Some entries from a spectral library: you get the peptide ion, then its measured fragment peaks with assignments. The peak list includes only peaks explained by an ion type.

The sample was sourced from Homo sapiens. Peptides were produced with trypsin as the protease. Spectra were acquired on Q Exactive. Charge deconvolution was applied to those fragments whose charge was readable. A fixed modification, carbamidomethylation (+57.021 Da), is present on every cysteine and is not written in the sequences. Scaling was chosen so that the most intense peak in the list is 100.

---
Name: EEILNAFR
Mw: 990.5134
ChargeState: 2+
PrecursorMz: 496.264
mass_to_charge: [507.267, 620.351, 733.438, 199.181, 231.097, 393.224, 259.093, 305.161, 241.081, 490.239, 228.134, 322.188, 227.175, 603.328, 376.199, 186.087, 333.154]
y: [100, 97, 49, 33, 31, 27, 25, 23, 20, 19, 14, 12, 10, 5, 5, 4, 3]
ion: ["y4+", "y5+", "y6+", "int. IL-CO", "a2+", "y3+", "b2+", "y2-NH3+", "b2-H2O+", "y4-NH3+", "int. LN", "y2+", "int. IL", "y5-NH3+", "y3-NH3+", "int. NA", "int. NAF"]
Match probability: 0.99

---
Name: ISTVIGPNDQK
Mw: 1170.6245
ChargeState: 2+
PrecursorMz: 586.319
mass_to_charge: [658.314, 771.399, 384.152, 284.160, 601.297, 258.145, 183.113, 275.173, 383.228, 390.201, 212.105, 213.161]
y: [100, 46, 31, 30, 30, 26, 22, 18, 12, 11, 10, 9]
ion: ["y6+", "y7+", "int. GPND", "b3-H2O+", "y5+", "y2-NH3+", "b2-H2O+", "y2+", "b4-H2O+", "y3+", "int. PN", "int. VI"]
Match probability: 0.99

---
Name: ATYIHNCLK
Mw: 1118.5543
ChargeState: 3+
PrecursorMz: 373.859
mass_to_charge: [671.329, 534.270, 420.226, 260.196, 525.225, 412.141, 784.412, 517.240]
y: [100, 41, 35, 23, 17, 14, 12, 7]
ion: ["y5+", "y4+", "y3+", "y2+", "int. IHNC", "int. HNC", "y6+", "y4-NH3+"]
Match probability: 0.99

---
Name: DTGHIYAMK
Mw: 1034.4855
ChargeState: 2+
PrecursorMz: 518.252
mass_to_charge: [411.163, 512.255, 383.167, 687.311, 195.088, 524.247, 278.153, 308.171, 189.087, 758.343, 625.340, 199.072, 217.082, 274.103, 496.255, 349.190, 348.192, 223.155, 381.703, 819.422, 251.150, 296.135, 506.239, 277.155, 410.214, 659.313, 740.333]
y: [100, 52, 45, 43, 40, 40, 37, 35, 33, 33, 33, 29, 26, 24, 21, 21, 20, 20, 19, 14, 12, 12, 11, 10, 7, 7, 7]
ion: ["b4+", "y4+", "a4+", "b6+", "int. GH", "b5+", "y2+", "int. GHI", "a2+", "b7+", "y5+", "b2-H2O+", "b2+", "b3+", "a5+", "y3+", "int. IYA", "int. HI-CO", "y6++", "y7+", "int. HI", "int. TGH", "b5-H2O+", "int. IY", "y7++", "a6+", "b7-H2O+"]
Match probability: 0.99